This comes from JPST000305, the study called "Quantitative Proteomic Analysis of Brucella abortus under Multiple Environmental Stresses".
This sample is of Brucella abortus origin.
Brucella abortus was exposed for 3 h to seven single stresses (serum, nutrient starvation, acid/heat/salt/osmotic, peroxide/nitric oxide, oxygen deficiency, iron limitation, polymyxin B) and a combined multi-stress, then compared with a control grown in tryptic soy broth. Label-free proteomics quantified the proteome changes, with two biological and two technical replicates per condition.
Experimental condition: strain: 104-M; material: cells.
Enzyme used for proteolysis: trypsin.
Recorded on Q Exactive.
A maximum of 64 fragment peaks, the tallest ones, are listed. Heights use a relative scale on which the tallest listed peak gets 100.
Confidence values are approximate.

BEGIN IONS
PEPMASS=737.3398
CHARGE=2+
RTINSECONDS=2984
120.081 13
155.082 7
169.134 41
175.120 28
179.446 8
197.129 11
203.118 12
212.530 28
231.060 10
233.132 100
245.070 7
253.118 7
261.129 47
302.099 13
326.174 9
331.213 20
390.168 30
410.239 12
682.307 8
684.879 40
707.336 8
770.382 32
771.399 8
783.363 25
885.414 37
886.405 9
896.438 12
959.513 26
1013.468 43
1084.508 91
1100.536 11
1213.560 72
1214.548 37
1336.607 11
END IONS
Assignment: M[Oxidation]LEAQDFYEGVR
Certainty: 99%
Modifications: oxidation on M1
Mass error: +3.0 ppm
Explained intensity: 61%
Protein: 3-hydroxyisobutyryl-CoA hydrolase (BruAb1_0775, Q57DZ1)
Location: 299-310
Organism: Brucella abortus
Order not shown by the fragments: M1-L2, F7-E9, G10-V11
Annotated peaks:
  175.120 y1
  331.213 y3
  770.382 y6
  885.414 y7
  1013.468 y8
  1084.508 y9
  1213.560 y10
  261.129 b2
  390.168 b3
  197.129 b2-CH4SO
  326.174 b3-CH4SO
  233.132 a2
  120.081 F immonium